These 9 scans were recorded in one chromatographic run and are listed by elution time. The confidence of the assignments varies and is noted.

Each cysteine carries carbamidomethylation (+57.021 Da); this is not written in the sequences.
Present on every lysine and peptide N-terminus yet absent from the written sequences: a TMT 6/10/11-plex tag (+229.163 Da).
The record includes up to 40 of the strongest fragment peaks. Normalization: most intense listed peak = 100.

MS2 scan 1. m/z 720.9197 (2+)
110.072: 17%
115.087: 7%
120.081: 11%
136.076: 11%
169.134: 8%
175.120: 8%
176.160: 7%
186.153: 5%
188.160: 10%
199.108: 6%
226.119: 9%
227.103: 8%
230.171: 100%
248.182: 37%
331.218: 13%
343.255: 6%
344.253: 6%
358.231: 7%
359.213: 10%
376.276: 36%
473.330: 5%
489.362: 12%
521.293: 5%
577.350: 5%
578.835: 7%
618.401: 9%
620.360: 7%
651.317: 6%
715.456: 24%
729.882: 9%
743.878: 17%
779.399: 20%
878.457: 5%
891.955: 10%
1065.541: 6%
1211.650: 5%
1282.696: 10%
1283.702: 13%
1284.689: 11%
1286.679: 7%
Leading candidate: SGFVMLSNK 0.90
Elemental formula: C59[13C]8H111N13[15N]2O17S; Calculated monoisotopic mass: 1439.8212 Da
What each peak is:
376.276 y1+
577.350 y3+
521.293 b3+
620.360 b4+
120.081 imm(F)
230.171 intact tag

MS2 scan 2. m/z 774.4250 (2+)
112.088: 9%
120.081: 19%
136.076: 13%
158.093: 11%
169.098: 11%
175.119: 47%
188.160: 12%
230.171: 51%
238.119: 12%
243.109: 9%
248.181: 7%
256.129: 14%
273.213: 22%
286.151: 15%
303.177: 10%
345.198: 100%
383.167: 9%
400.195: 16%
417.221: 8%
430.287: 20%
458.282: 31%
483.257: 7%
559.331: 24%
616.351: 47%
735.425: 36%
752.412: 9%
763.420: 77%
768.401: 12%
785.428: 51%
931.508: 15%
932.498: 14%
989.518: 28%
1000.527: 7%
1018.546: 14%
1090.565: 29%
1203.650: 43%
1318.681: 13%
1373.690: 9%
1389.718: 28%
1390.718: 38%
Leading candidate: DLTGFPASLNQR 0.99
Elemental formula: C65[13C]4H111N18[15N]O21; Calculated monoisotopic mass: 1546.8306 Da
What each peak is:
175.119 y1+
303.177 y2+
417.221 y3+
785.428 y7+
932.498 y8+
989.518 y9+
1090.565 y10+
1203.650 y11+
345.198 b1+
458.282 b2+
559.331 b3+
616.351 b4+
763.420 b5+
931.508 b7+
1018.546 b8+
158.093 y1-NH3+
286.151 y2-NH3+
400.195 y3-NH3+
768.401 y7-NH3+
1000.527 b8-H2O+
430.287 a2+
735.425 a5+
169.098 int(PA)
238.119 int(PAS-H2O)
243.109 int(NQ)
256.129 int(PAS)
483.257 int(PASLN)
112.088 imm(R-NH3)
120.081 imm(F)
230.171 intact tag

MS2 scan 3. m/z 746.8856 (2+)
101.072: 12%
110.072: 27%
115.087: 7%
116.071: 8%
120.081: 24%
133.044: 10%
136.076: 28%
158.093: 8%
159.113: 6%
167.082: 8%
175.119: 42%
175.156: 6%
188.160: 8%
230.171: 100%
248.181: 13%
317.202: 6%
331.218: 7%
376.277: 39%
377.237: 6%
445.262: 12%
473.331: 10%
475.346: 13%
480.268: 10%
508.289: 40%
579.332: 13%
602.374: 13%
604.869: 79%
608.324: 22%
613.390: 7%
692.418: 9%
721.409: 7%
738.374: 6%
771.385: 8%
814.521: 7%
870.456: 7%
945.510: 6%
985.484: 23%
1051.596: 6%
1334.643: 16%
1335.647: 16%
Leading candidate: TNYYVDFSVR 0.99
Elemental formula: C66[13C]4H102N15[15N]O20; Calculated monoisotopic mass: 1491.7561 Da
What each peak is:
175.119 y1+
508.289 y4+
331.218 b1+
445.262 b2+
608.324 b3+
771.385 b4+
870.456 b5+
985.484 b6+
158.093 y1-NH3+
738.374 prec-NH3++
120.081 imm(F)
136.076 imm(Y)
230.171 intact tag

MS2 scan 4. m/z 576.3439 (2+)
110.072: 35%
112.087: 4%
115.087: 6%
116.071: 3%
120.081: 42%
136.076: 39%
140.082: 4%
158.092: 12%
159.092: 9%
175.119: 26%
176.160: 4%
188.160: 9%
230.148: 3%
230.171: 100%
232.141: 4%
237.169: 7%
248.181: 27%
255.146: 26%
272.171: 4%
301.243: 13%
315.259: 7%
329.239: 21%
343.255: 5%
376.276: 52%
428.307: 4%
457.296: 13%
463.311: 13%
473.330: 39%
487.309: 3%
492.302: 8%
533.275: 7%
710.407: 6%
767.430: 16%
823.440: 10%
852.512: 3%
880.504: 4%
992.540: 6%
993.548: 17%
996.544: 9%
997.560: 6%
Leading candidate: VYFAGLPR 0.99
Elemental formula: C53[13C]4H87N12[15N]O12; Calculated monoisotopic mass: 1150.6702 Da
What each peak is:
175.119 y1+
272.171 y2+
823.440 y7+
329.239 b1+
492.302 b2+
710.407 b4+
767.430 b5+
880.504 b6+
158.092 y1-NH3+
255.146 y2-NH3+
301.243 a1+
852.512 a6+
112.087 imm(R-NH3)
120.081 imm(F)
136.076 imm(Y)
230.171 intact tag

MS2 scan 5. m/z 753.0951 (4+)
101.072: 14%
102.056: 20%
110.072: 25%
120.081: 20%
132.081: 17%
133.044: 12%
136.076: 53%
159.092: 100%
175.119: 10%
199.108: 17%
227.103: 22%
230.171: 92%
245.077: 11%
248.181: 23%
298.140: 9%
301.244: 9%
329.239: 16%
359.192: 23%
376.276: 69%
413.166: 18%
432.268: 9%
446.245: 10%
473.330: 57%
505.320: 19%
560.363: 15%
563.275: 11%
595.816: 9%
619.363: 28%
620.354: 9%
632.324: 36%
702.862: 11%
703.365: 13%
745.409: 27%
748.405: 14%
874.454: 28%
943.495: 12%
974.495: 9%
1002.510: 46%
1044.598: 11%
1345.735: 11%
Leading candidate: DTWLEQWPEADECQDEENEK 0.90
Elemental formula: C123[13C]8H191N29[15N]2O48S; Calculated monoisotopic mass: 3008.3388 Da
What each peak is:
376.276 y1+
505.320 y2+
619.363 y3+
748.405 y4+
446.245 b2+
632.324 b3+
745.409 b4+
874.454 b5+
1002.510 b6+
298.140 int(PEA)
413.166 int(PEAD)
101.072 imm(Q)
102.056 imm(E)
133.044 imm(C(cam))
159.092 imm(W)
230.171 intact tag

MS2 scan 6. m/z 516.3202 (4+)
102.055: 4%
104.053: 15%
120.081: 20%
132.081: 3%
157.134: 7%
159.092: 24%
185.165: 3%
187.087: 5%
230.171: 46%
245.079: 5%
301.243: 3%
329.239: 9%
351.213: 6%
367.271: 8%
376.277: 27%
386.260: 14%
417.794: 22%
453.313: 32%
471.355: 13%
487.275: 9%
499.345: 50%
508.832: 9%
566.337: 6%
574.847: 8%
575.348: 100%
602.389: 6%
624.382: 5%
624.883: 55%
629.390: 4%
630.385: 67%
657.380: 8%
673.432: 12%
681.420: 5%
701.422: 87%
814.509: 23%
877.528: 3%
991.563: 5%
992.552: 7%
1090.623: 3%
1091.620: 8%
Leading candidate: VGLMAIVDEATKK 0.99
Elemental formula: C84[13C]12H167N18[15N]3O25S; Calculated monoisotopic mass: 2061.2476 Da
What each peak is:
376.277 y1+
367.271 y2++
417.794 y3++
453.313 y4++
575.348 y6++
624.883 y7++
681.420 y8++
329.239 b1+
386.260 b2+
499.345 b3+
630.385 b4+
701.422 b5+
814.509 b6+
508.832 y5-H2O++
566.337 y6-H2O++
301.243 a1+
471.355 a3+
602.389 a4+
673.432 a5+
245.079 int(DE)
102.055 imm(E)
104.053 imm(M)
230.171 intact tag

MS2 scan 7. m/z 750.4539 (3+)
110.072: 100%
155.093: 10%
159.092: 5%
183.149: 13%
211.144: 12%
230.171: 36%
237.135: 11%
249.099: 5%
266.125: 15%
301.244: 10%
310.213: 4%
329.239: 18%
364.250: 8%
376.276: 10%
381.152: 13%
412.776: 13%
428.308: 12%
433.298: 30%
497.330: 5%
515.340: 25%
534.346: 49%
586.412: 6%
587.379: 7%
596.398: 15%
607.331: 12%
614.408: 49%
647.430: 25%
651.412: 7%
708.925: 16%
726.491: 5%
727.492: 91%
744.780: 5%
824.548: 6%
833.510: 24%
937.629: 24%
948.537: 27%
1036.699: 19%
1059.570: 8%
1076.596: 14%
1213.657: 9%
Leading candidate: VVSVLPIVHQDWLTGK 0.99
Elemental formula: C100[13C]8H175N23[15N]2O26; Calculated monoisotopic mass: 2248.3349 Da
What each peak is:
376.276 y1+
433.298 y2+
534.346 y3+
647.430 y4+
833.510 y5+
948.537 y6+
1076.596 y7+
1213.657 y8+
607.331 y8++
329.239 b1+
428.308 b2+
515.340 b3+
614.408 b4+
727.492 b5+
824.548 b6+
937.629 b7+
1036.699 b8+
587.379 b9++
651.412 b10++
708.925 b11++
1059.570 y7-NH3+
497.330 b3-H2O+
596.398 b4-H2O+
301.244 a1+
586.412 a4+
744.780 prec-NH3+++
183.149 int(LP-CO)
211.144 int(LP)
237.135 int(VH)
266.125 int(HQ)
310.213 int(VLP)
381.152 int(HQD)
110.072 imm(H)
159.092 imm(W)
230.171 intact tag

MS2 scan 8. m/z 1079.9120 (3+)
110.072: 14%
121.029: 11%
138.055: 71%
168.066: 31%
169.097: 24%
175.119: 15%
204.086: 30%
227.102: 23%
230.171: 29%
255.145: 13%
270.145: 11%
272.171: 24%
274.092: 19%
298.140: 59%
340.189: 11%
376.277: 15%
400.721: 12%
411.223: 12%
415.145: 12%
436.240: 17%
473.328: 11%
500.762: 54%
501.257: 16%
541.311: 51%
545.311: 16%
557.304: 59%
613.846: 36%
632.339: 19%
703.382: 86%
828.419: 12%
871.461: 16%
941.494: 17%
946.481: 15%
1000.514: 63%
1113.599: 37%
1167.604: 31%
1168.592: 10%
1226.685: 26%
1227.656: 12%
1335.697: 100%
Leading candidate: no confident match

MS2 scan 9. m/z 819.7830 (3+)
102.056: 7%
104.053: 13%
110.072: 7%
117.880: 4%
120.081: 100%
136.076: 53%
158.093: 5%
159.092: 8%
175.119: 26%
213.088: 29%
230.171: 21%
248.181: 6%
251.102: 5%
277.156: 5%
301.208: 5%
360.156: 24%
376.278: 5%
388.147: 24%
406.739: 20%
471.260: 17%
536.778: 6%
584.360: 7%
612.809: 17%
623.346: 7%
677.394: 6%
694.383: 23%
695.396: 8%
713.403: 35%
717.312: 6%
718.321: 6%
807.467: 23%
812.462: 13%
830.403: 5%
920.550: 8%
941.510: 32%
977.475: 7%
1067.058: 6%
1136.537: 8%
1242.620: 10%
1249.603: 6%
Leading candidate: unidentified

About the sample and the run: organism=Felis catus. Serum proteins reduced (DTT), alkylated (IAA), acetone-precipitated, trypsin-digested, TMT sixplex labelled with pooled internal standard (126); nanoLC C18 120 min gradient on Q Exactive Plus, positive DDA Top8, HCD. Recorded for this sample: material: serum. The sample was digested using trypsin.